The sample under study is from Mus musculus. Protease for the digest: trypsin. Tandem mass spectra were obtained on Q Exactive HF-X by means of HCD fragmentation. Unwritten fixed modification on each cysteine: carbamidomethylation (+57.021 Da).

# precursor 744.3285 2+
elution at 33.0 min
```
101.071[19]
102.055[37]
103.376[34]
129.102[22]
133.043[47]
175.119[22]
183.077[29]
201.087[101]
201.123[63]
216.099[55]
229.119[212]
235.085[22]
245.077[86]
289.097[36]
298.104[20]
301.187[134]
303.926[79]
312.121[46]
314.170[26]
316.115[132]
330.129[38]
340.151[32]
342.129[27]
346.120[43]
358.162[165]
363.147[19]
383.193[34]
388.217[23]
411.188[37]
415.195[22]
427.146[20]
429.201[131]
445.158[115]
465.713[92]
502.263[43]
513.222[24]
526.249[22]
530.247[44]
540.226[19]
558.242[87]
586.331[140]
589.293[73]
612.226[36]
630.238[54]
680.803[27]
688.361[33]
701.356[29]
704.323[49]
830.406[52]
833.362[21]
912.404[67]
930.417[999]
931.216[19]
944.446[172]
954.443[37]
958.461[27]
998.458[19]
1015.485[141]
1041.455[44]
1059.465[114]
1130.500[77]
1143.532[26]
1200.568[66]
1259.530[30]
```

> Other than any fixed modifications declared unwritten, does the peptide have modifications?
No reportable modification.

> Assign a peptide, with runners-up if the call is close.
1. LDEAEPEDSGGSPGK [0.99]

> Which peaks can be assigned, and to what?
{"301.187": "y3", "388.217": "y4", "502.263": "y6", "589.293": "y7", "704.323": "y8", "833.362": "y9", "930.417": "y10", "465.713": "y10²⁺", "1059.465": "y11", "1130.500": "y12", "1259.530": "y13", "229.119": "b2", "358.162": "b3", "429.201": "b4", "558.242": "b5", "129.102": "y1-H2O", "912.404": "y10-H2O", "1041.455": "y11-H2O", "340.151": "b3-H2O", "411.188": "b4-H2O", "540.226": "b5-H2O", "201.123": "a2", "530.247": "a5", "183.077": "EA-H2O internal", "201.087": "EA internal", "245.077": "DE internal", "298.104": "DEA-H2O internal", "312.121": "EAE-H2O internal", "316.115": "DEA internal", "330.129": "EAE internal", "342.129": "PED internal", "445.158": "DEAE internal", "102.055": "imm(E)"}
Another precursor seems to contribute: GACGQGQEDPNSLR (2+), giving y1 175.119, b3 289.097, b4 346.120, y5 586.331, y6 701.356, y7 830.406, y8 958.461, y9 1015.485, y11 1200.568